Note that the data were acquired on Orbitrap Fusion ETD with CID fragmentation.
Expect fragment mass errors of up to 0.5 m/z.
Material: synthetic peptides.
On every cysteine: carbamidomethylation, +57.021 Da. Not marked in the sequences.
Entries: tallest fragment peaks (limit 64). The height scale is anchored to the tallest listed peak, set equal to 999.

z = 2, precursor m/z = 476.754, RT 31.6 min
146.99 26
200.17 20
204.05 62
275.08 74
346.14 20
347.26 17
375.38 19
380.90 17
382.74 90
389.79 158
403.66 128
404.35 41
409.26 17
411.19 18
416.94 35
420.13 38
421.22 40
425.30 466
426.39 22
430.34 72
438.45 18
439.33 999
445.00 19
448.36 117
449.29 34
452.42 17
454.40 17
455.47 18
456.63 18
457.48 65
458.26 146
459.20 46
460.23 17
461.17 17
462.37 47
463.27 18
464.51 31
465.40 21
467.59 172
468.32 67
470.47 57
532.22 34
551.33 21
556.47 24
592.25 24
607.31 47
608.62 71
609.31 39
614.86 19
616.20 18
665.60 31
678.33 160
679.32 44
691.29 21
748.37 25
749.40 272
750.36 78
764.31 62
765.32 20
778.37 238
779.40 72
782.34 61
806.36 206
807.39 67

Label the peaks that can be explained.
m/z 146.99: y2 +AG
m/z 204.05: y3 +G
m/z 275.08: y4 +A
m/z 532.22: y6 +WA
m/z 782.34: y8 +LH
m/z 421.22: b4
m/z 607.31: b5 +W
m/z 678.33: b6 +A
m/z 749.40: b7 +A
m/z 806.36: b8 +G
m/z 403.66: b8^2
m/z 439.33: b9^2 +A
m/z 764.31: y8-18
m/z 778.37: a8
m/z 467.59: p-18^2
m/z 679.32: b6+i
m/z 750.36: b7+i
m/z 765.32: y8-18+i
m/z 807.39: b8+i

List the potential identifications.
{"VALHWAAGAG": 0.99}

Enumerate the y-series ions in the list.
y2, y3, y4, y6 and y8.

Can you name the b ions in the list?
b4, b5, b6, b7, b8 and b9.

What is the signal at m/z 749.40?
The ion observed at m/z 749.40 is b7. It represents the first 7 residues (VALHWAA), charge 1+.